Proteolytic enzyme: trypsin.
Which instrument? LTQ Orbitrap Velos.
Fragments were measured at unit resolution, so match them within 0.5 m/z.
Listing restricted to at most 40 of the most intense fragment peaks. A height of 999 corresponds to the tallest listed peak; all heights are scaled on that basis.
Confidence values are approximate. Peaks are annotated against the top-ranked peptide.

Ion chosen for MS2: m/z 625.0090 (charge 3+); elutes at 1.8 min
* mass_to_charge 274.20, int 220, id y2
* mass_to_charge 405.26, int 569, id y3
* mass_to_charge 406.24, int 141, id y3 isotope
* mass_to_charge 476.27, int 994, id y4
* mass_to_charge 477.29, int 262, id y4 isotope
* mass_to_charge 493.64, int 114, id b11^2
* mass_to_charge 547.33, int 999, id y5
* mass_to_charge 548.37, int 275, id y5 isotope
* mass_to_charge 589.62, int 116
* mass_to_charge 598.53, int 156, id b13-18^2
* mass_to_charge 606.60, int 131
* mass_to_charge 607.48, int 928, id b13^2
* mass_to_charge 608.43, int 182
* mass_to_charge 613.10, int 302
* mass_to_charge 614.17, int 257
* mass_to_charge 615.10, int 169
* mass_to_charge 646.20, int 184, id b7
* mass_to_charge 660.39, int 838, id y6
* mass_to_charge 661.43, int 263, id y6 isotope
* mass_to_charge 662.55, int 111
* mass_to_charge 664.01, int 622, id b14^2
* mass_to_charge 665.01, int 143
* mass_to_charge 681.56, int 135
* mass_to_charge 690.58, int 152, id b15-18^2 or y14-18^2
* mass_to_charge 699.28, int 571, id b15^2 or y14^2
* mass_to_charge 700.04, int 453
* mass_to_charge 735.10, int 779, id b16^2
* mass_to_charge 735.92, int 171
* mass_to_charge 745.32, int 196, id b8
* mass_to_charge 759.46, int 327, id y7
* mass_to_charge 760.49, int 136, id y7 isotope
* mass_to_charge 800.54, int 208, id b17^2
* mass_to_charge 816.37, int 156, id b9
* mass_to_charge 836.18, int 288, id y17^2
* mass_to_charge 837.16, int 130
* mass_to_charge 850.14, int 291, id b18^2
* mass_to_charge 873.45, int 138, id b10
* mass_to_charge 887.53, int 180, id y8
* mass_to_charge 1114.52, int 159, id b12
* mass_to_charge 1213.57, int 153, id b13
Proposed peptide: TTTGDGIVAGLQVLAAMVR, firm, 99%
Modifications: none | Formula: C80H141N23O26S | Theoretical neutral mass: 1872.0139 Da | Precursor mass error: -4.6 ppm | Intensity explained: 82% | Order not fixed by the main ion series: T3-I7